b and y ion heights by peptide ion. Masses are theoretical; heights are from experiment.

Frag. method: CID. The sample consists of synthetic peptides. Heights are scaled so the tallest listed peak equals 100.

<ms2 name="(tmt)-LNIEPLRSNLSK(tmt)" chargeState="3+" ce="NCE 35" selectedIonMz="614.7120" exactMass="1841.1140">
<mass_to_charge>343.254 376.276 457.297 463.308 467.288 533.335 570.381 572.356 576.392 633.872 636.877 690.435 693.419 699.424 733.930 750.441 777.467 909.561 1143.705</mass_to_charge>
<i>6.0 6.0 8.0 15.0 2.0 13.0 8.0 100.0 7.0 3.0 5.0 7.0 4.0 57.0 3.0 21.0 13.0 4.0 1.0</i>
<label>"b(1)" "y(1)" "b(2)" "y(2)" "y(6)(2+)" "b(7)(2+)" "b(3)" "y(8)(2+)" "y(3)" "b(9)(2+)" "y(9)(2+)" "y(4)" "y(10)(2+)" "b(4)" "b(11)(2+)" "y(11)(2+)" "y(5)" "b(6)" "y(8)"</label>
</ms2>

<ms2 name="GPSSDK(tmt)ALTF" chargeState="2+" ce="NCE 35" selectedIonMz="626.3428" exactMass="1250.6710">
<mass_to_charge>242.114 267.134 329.146 380.218 401.219 436.737 444.173 451.255 462.274 493.279 505.790 543.803 549.306 597.832 801.430 808.513 872.468 923.540 985.552 1010.572 1097.604</mass_to_charge>
<i>4.0 28.0 1.0 5.0 5.0 6.0 10.0 5.0 3.0 85.0 2.0 100.0 3.0 2.0 19.0 10.0 20.0 5.0 50.0 5.0 11.0</i>
<label>"b(3)" "y(2)" "b(4)" "y(3)" "b(6)(2+)" "b(7)(2+)" "b(5)" "y(4)" "y(6)(2+)" "b(8)(2+)" "y(7)(2+)" "b(9)(2+)" "y(8)(2+)" "y(9)(2+)" "b(6)" "y(5)" "b(7)" "y(6)" "b(8)" "y(7)" "y(8)"</label>
</ms2>

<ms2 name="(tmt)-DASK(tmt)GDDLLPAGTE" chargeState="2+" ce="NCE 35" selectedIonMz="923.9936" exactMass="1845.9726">
<mass_to_charge>345.197 416.234 474.219 574.303 587.304 630.845 687.387 700.388 735.914 771.432 799.943 815.415 850.467 860.524 1032.573 1147.599 1260.684 1344.721 1373.768 1431.753 1502.790</mass_to_charge>
<i>7.0 2.0 50.0 63.0 5.0 32.0 100.0 2.0 13.0 32.0 20.0 2.0 17.0 4.0 23.0 26.0 15.0 2.0 93.0 1.0 7.0</i>
<label>"b(1)" "b(2)" "y(5)" "b(7)(2+)" "y(6)" "b(8)(2+)" "b(9)(2+)" "y(7)" "b(10)(2+)" "b(11)(2+)" "b(12)(2+)" "y(8)" "b(13)(2+)" "b(4)" "b(6)" "b(7)" "b(8)" "y(11)" "b(9)" "y(12)" "y(13)"</label>
</ms2>

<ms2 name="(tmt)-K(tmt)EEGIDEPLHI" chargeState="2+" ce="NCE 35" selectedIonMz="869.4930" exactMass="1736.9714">
<mass_to_charge>269.161 382.245 479.298 508.313 565.827 587.428 608.340 630.348 678.874 716.471 723.367 735.416 803.946 836.451 845.513 893.473 902.535 1015.619 1022.515 1130.646 1151.558 1259.688 1356.741 1469.825</mass_to_charge>
<i>10.0 2.0 12.0 2.0 35.0 5.0 9.0 24.0 25.0 8.0 3.0 61.0 99.0 3.0 11.0 6.0 3.0 8.0 3.0 100.0 2.0 41.0 1.0 32.0</i>
<label>"y(2)" "y(3)" "y(4)" "b(5)(2+)" "b(6)(2+)" "b(1)" "y(5)" "b(7)(2+)" "b(8)(2+)" "b(2)" "y(6)" "b(9)(2+)" "b(10)(2+)" "y(7)" "b(3)" "y(8)" "b(4)" "b(5)" "y(9)" "b(6)" "y(10)" "b(7)" "b(8)" "b(9)"</label>
</ms2>

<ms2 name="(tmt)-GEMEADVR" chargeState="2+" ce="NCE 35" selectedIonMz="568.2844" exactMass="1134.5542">
<mass_to_charge>175.119 274.187 416.234 460.251 547.275 676.317 720.334 747.354 862.381 961.450</mass_to_charge>
<i>3.0 65.0 2.0 3.0 1.0 5.0 1.0 1.0 100.0 3.0</i>
<label>"y(1)" "y(2)" "b(2)" "y(4)" "b(3)" "b(4)" "y(6)" "b(5)" "b(6)" "b(7)"</label>
</ms2>

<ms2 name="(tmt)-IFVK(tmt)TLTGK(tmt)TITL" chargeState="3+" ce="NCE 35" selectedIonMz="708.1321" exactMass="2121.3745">
<mass_to_charge>343.254 402.773 473.828 490.323 524.352 580.894 589.391 631.418 659.929 767.503 804.539 817.037 838.558 861.561 889.081 890.571 945.623 946.649 962.608 1075.692 1160.781 1176.740 1261.828</mass_to_charge>
<i>12.0 1.0 9.0 9.0 18.0 27.0 7.0 100.0 2.0 8.0 4.0 9.0 4.0 15.0 3.0 61.0 3.0 14.0 31.0 6.0 2.0 6.0 2.0</i>
<label>"b(1)" "y(5)(2+)" "b(4)(2+)" "b(2)" "b(5)(2+)" "b(6)(2+)" "b(3)" "b(7)(2+)" "b(8)(2+)" "y(10)(2+)" "y(5)" "y(11)(2+)" "b(9)(2+)" "y(6)" "b(10)(2+)" "y(12)(2+)" "b(11)(2+)" "b(4)" "y(7)" "y(8)" "b(6)" "y(9)" "b(7)"</label>
</ms2>

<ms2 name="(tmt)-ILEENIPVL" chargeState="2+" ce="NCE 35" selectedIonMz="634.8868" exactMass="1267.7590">
<mass_to_charge>328.223 555.350 828.466 941.551</mass_to_charge>
<i>52.0 2.0 3.0 100.0</i>
<label>"y(3)" "y(5)" "b(5)" "b(6)"</label>
</ms2>